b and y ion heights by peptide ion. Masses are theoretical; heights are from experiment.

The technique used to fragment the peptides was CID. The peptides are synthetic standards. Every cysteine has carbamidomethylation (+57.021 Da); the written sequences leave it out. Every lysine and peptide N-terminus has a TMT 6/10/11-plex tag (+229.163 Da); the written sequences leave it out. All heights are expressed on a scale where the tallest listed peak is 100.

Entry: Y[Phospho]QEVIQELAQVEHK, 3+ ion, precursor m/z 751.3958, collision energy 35
257.171 13 y2++
321.692 4 y3++
371.226 29 y4++
376.276 100 y1
435.256 12 y5++
470.774 14 y6++
473.200 18 b1
513.335 76 y2
527.316 14 y7++
591.838 18 y8++
601.258 30 b2
642.377 80 y3
655.867 13 y9++
712.409 46 y10++
730.301 46 b3
741.446 42 y4
761.943 11 y11++
826.464 4 y12++
829.369 82 b4
869.504 29 y5
890.494 9 y13++
938.956 16 b13++
940.541 45 y6
942.453 86 b5
1053.625 17 y7
1070.512 24 b6
1182.668 24 y8
1199.555 26 b7
1310.727 3 y9
1312.639 13 b8
1383.676 17 b9
1511.734 5 b10
1610.803 3 b11
1739.845 3 b12

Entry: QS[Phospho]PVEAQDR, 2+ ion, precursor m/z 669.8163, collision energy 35
290.146 1 y2
358.229 7 b1
359.180 1 y6++
418.204 2 y3
489.242 25 y4
491.206 1 y8++
525.227 16 b2
618.284 7 y5
622.280 100 b3
721.348 5 b4
814.405 96 y7
850.391 12 b5
921.428 3 b6
981.404 1 y8
1049.487 2 b7
1164.514 10 b8

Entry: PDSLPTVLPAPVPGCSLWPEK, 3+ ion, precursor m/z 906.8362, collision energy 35
376.276 10 y1
394.729 1 y4++
442.250 1 b2
505.318 2 y2
529.282 2 b3
574.802 1 y7++
602.371 64 y3
603.313 19 y8++
642.366 8 b4
651.839 100 y9++
701.374 14 y10++
739.419 2 b5
749.900 50 y11++
785.418 2 y12++
788.450 24 y4
833.945 90 y13++
840.466 4 b6
890.487 15 y14++
939.535 30 b7
940.021 15 y15++
988.567 4 y6
990.545 2 y16++
1039.071 3 y17++
1052.619 71 b8
1148.597 2 y7
1149.672 1 b9
1196.643 1 y20++
1205.619 1 y8
1220.709 23 b10
1302.671 26 y9
1416.830 36 b12
1498.793 6 y11
1666.882 3 y13